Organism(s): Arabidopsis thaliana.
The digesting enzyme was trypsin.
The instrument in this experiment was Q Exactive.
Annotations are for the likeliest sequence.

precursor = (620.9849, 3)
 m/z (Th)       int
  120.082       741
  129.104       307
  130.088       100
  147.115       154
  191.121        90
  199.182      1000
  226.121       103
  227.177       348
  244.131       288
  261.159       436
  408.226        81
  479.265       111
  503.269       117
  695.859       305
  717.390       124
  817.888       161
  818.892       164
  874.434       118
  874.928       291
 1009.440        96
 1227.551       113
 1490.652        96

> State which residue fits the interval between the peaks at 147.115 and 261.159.
Here the gap is 114.044, a match for asparagine (N) with its residue mass of 114.043.

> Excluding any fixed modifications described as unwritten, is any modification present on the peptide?
No.

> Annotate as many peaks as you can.
120.082	imm F
129.104	y1-H2O
130.088	y1-NH3
147.115	y1
199.182	a2
227.177	b2
244.131	y2-NH3
261.159	y2
408.226	y3
479.265	y4
695.859	y11²⁺
817.888	y13²⁺
874.434	y14²⁺

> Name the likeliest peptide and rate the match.
#1 ILEDFRDFAQFAFNK, 99%